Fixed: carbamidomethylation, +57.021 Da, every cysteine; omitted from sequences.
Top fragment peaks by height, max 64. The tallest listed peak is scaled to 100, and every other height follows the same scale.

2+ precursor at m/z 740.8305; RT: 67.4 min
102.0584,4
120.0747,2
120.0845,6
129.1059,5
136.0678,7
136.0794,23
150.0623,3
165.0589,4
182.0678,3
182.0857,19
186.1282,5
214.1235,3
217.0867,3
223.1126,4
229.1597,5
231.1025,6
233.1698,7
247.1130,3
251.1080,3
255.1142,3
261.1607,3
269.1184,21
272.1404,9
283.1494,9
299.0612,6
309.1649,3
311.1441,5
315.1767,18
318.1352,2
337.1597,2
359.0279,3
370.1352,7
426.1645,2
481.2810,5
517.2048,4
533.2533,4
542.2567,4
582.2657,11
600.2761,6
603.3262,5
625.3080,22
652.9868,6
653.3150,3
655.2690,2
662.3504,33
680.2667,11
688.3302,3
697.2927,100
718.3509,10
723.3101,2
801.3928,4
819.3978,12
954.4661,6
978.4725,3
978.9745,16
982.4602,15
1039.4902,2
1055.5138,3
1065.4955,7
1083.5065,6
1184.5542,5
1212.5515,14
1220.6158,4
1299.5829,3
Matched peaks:
- b5, 603.3262
- b6 +D, 718.3509
- b7 +T, 819.3978
- b8 +Y, 982.4602
- b9 +T, 1083.5065
- b9^2, 542.2567
- b10 +E, 1212.5515
- b11 +S, 1299.5829
- b7-H2O, 801.3928
- b9-H2O, 1065.4955
- b9-H2O^2, 533.2533
- a8, 954.4661
- a9, 1055.5138
- a10, 1184.5542
Peptide candidates:
#1 LRFADDTYTESY [99%]
Precursor neutral mass: 1479.646 Da; Stretches of unproven order: L1-D5

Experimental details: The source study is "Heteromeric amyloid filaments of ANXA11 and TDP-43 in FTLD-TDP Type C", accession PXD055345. Sample source (organism): Homo sapiens. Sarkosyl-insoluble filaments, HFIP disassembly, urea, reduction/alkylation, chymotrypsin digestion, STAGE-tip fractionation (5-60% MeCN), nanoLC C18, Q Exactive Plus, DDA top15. Conditions of this sample: material: prefrontal cortex, sarkosyl-insoluble filament extract; clinical group: FTLD-TDP type C; extract: sarkosyl-insoluble, chymotrypsin digest; fraction: 1. Protein digestion was performed with chymotrypsin. Acquisition: HCD on Q Exactive Plus.